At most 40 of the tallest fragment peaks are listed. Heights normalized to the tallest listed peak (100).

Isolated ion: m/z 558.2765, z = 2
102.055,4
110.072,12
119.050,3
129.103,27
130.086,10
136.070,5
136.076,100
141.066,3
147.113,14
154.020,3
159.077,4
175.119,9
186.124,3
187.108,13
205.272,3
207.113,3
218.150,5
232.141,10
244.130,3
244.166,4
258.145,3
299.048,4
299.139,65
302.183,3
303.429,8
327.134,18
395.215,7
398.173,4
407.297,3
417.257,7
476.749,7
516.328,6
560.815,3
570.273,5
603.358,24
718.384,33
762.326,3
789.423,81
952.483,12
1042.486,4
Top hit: YYADSVK(cam)GR (confidence 90%)
Molecular formula: C49H74N14O16
Mass error: -2.0 ppm
Matched intensity: 74%
Cleavages seen: 8 of 8
Order not fixed by the main ion series: none
Fragment matches: y1 (175.12), y2 (232.14), y3 (417.26), y4 (516.33), y5 (603.36), y5++ (302.18), y6 (718.38), y7 (789.42), y7++ (395.22), y8 (952.48), y8++ (476.75), b2 (327.13), b3 (398.17), a2 (299.14), int. SV (187.11), immonium Y (136.08)

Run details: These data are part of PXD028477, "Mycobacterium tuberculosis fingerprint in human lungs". Species listed for the study: Homo sapiens and Mycobacterium tuberculosis H37Rv. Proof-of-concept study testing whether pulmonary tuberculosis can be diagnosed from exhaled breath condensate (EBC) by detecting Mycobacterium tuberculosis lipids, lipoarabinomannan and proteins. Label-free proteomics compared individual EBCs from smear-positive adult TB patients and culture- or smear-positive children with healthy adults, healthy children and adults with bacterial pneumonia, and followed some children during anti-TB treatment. The sample: material: exhaled breath condensate; extract: total protein, trypsin digest. The proteins had been digested by trypsin. The peptides were measured on Q Exactive HF-X.